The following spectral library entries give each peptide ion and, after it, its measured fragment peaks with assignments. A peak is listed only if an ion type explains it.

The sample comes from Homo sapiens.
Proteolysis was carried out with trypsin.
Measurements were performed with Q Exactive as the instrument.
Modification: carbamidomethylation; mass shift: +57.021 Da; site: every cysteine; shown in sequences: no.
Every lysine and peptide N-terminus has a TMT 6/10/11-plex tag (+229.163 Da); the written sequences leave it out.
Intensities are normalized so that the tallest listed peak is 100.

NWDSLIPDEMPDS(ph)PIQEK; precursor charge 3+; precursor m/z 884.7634
| 213.085 | 47.8 | = int PD
| 230.169 | 59.9 | = intact tag
| 342.127 | 39.4 | = int PDE
| 376.273 | 67.3 | = y1
| 456.769 | 22.0 | = y6-H3PO4^2+
| 505.316 | 44.1 | = y2
| 530.290 | 21.2 | = b2
| 616.347 | 15.3 | = y3-NH3
| 633.372 | 70.7 | = y3
| 645.314 | 82.8 | = b3
| 732.346 | 100.0 | = b4
| 746.457 | 16.1 | = y4
| 817.436 | 33.3 | = a5
| 843.510 | 39.2 | = y5
| 845.428 | 89.4 | = b5
| 958.512 | 50.9 | = b6
Estimated confidence: 99%

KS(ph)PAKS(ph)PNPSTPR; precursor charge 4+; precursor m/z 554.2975
| 112.087 | 8.9 | = immonium R-NH3
| 175.118 | 17.7 | = y1
| 230.170 | 71.9 | = intact tag
| 255.144 | 18.4 | = y2-NH3
| 272.171 | 17.6 | = y2
| 294.217 | 25.1 | = b1^2+
| 328.727 | 100.0 | = b2-H3PO4^2+
| 377.716 | 12.2 | = b2^2+
| 557.303 | 32.4 | = y5
| 681.886 | 21.4 | = y11-H3PO4^2+
| 768.397 | 42.7 | = y7
Estimated confidence: 99%

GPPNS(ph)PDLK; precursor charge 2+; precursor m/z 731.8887
| 230.170 | 100.0 | = intact tag
| 259.196 | 6.9 | = a1
| 287.191 | 19.2 | = b1
| 376.275 | 41.4 | = y1
| 384.244 | 10.7 | = b2
| 489.359 | 29.1 | = y2
| 539.808 | 7.1 | = y8-H3PO4^2+
| 595.339 | 8.2 | = b4
| 664.360 | 19.9 | = b5-H3PO4
| 682.898 | 39.6 | = parent-H3PO4^2+
| 701.438 | 27.4 | = y4
| 770.460 | 6.8 | = y5-H3PO4
| 876.439 | 6.4 | = b7-H3PO4
| 1078.604 | 6.1 | = y8-H3PO4
Estimated confidence: 99%

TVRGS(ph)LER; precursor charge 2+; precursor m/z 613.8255
| 112.087 | 20.0 | = immonium R-NH3
| 158.092 | 11.2 | = y1-NH3
| 175.119 | 71.8 | = y1
| 230.170 | 27.5 | = intact tag
| 331.217 | 14.3 | = b1
| 356.719 | 9.9 | = b5-H3PO4^2+
| 430.286 | 11.6 | = b2
| 486.270 | 7.8 | = y4-H3PO4
| 543.289 | 9.8 | = y5-H3PO4
| 564.837 | 100.0 | = parent-H3PO4^2+
| 569.361 | 9.3 | = b3-NH3
| 626.382 | 7.9 | = b4-NH3
Estimated confidence: 99%

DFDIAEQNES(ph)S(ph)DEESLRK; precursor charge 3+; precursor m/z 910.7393
| 201.087 | 4.7 | = int AE
| 230.170 | 66.4 | = intact tag
| 345.196 | 26.3 | = b1
| 366.750 | 16.5 | = y4^2+
| 376.275 | 37.6 | = y1
| 431.271 | 8.5 | = y5^2+
| 464.269 | 7.9 | = a2
| 486.786 | 7.0 | = y6-H2O^2+
| 492.266 | 8.3 | = b2
| 495.791 | 27.1 | = y6^2+
| 515.352 | 6.1 | = y2-NH3
| 553.305 | 5.8 | = y7^2+
| 607.291 | 100.0 | = b3
| 715.465 | 7.6 | = y4-NH3
| 720.375 | 36.6 | = b4
| 791.412 | 34.9 | = b5
| 892.458 | 7.1 | = a6
| 920.455 | 23.9 | = b6
| 990.578 | 6.5 | = y6
| 1048.516 | 7.0 | = b7
Estimated confidence: 99%

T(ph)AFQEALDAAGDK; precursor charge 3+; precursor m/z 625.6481
| 120.080 | 57.2 | = immonium F
| 187.070 | 15.6 | = int DA
| 230.169 | 81.8 | = intact tag
| 258.108 | 24.4 | = int QE
| 376.275 | 93.9 | = y1
| 384.243 | 45.9 | = b2-H3PO4
| 411.184 | 17.0 | = b1
| 482.220 | 24.2 | = b2
| 491.303 | 24.2 | = y2
| 531.310 | 37.6 | = b3-H3PO4
| 548.322 | 100.0 | = y3
| 601.294 | 20.6 | = a3
| 619.359 | 54.5 | = y4
| 629.288 | 86.3 | = b3
| 690.395 | 27.6 | = y5
| 757.346 | 72.5 | = b4
| 788.412 | 34.9 | = b5-H3PO4
| 805.423 | 30.0 | = y6
| 859.448 | 20.0 | = b6-H3PO4
| 886.386 | 47.4 | = b5
| 957.426 | 28.3 | = b6
Estimated confidence: 99%